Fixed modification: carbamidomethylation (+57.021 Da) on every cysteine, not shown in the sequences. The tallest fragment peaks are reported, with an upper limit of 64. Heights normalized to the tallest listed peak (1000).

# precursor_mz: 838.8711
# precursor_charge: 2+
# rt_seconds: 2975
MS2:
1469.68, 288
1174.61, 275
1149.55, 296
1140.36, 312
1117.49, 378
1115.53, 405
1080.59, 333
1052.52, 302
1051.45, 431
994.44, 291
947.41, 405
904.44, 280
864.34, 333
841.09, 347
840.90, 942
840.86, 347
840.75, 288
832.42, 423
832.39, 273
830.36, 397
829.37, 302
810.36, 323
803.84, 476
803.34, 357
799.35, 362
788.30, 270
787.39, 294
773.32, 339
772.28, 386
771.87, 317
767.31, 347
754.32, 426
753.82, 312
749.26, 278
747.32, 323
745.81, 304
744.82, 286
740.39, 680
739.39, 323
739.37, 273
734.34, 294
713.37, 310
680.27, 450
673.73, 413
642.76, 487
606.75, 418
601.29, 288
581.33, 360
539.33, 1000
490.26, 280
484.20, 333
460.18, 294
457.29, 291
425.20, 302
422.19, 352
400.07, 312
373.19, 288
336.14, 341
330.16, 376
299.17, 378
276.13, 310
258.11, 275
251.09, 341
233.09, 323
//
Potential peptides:
1. AVQGM(+15.99)LDFDYVCSR, fairly confident
Modified residues: oxidation on M5
Molecular formula: C71H109N19O24S2
Bond coverage: 5 of 13
Organism: Homo sapiens
Observed mass: 1675.728 Da
Residues whose order the peaks leave open: G4-F8, D9-V11, C12-R14
Fragment annotation:
| m/z | ion |
|---|---|
| 299.17 | b3 |
| 422.19 | y3 |
| 744.82 | y12-H2O(2+) |
| 753.82 | y12(2+) |
| 754.32 | y12(2+) 13C |
| 799.35 | y6 |
| 803.34 | y13(2+) |
| 803.84 | y13(2+) 13C |
| 830.36 | precursor-NH3(2+) |

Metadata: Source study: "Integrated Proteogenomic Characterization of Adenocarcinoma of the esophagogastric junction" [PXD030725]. Source organism: Homo sapiens. The sample: material: esophagogastric junction tissue. Cleavage enzyme: trypsin. Acquisition was done on autoflex.